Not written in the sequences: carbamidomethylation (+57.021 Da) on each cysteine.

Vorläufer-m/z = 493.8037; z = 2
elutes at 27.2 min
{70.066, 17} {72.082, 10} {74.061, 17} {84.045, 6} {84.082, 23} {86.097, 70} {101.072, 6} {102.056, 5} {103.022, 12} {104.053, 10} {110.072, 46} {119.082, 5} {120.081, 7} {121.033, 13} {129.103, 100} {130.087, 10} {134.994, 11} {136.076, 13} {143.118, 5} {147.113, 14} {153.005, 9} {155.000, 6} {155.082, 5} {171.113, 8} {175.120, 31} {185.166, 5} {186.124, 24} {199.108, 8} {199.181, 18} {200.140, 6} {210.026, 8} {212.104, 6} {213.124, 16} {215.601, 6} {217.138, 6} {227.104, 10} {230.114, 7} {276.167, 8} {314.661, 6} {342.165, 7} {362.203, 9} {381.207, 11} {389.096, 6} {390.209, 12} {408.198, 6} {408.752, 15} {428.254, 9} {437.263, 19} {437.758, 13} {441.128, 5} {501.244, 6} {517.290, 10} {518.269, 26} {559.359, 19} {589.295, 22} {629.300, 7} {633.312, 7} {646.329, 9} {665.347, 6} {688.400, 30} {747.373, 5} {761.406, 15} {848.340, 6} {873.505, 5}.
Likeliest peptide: LGKEGTLIR (near certain)
Molecular formula: C43H79N13O13; Calculated monoisotopic mass: 985.5920 Da; Precursor error: +0.8 ppm; Organism: Ectocarpus siliculosus; Observed mass: 985.593 Da; Order not shown by the fragments: G5-I8
Peak assignments: [(74.06, "imm(T)"), (84.05, "imm(E-H2O)"), (84.08, "imm(K-NH3)"), (86.10, "imm(L/I)"), (102.06, "imm(E)"), (143.12, "a2"), (171.11, "b2"), (175.12, "y1"), (408.75, "y7++"), (428.25, "b4"), (437.26, "y8++"), (559.36, "y5"), (688.40, "y6")]

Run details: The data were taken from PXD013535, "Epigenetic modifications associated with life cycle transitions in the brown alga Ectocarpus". Species of origin: Ectocarpus siliculosus. The sample: strain: Ec32; material: histones from isolated nuclei; extract: acid-extracted histones, SDS-PAGE gel band, protease digest. The digesting enzyme was trypsin. Mass spectrometer Q Exactive HF-X, fragmentation HCD.